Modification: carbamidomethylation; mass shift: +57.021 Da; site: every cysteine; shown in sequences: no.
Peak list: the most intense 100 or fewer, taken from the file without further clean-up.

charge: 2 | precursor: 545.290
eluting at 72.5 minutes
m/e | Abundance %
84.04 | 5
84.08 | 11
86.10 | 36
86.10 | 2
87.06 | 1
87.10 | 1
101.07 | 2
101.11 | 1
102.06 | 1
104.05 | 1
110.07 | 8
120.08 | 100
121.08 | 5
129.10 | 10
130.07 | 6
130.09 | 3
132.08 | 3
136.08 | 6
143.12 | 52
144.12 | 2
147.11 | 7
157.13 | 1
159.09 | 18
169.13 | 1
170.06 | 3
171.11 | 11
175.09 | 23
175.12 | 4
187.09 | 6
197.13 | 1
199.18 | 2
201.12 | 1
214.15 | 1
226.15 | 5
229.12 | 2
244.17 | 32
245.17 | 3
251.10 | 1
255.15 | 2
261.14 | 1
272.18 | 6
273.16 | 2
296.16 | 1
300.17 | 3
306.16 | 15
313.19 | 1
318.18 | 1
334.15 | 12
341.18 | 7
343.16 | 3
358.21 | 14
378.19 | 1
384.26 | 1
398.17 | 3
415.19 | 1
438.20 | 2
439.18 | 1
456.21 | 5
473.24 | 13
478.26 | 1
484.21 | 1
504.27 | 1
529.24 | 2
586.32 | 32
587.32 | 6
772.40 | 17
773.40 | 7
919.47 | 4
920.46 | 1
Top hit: GIFWIDNPK
Confidence in the match: likely, 65%
Not ruled out: GIFWLDNPK (long shot, 35%)
The I/L forms fit the peaks equally well.
Labelled peaks (top candidate): 84.08 Imm-K-NH3, 86.10 Imm-L/I, 87.06 Imm-N, 87.10 Imm-L/I+i, 101.11 Imm-K, 120.08 Imm-F, 121.08 Imm-F+i, 129.10 y1-H2O, 130.09 y1-NH3, 143.12 a2, 144.12 a2+i, 147.11 y1, 159.09 Imm-W, 171.11 b2, 201.12 ID-CO internal, 226.15 y2-H2O, 229.12 ID internal, 244.17 y2, 245.17 y2+i, 300.17 b3-H2O, 306.16 FW-CO internal, 318.18 b3, 334.15 FW internal, 341.18 y3-NH3, 343.16 IDN internal, 358.21 y3, 378.19 y6-NH3²⁺, 415.19 WID internal, 456.21 y4-NH3, 473.24 y4, 529.24 WIDN internal, 586.32 y5, 587.32 y5+i, 772.40 y6, 773.40 y6+i, 919.47 y7

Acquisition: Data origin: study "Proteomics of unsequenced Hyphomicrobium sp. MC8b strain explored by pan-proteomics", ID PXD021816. The sample comes from Hyphomicrobium sp. MC8b. The sample: strain: MC8b; material: cells; medium: mineral minimal medium; time: exponential phase; genome: PRJEB40967. The peptides come from proteins digested with trypsin. The peptides were measured on Q Exactive HF.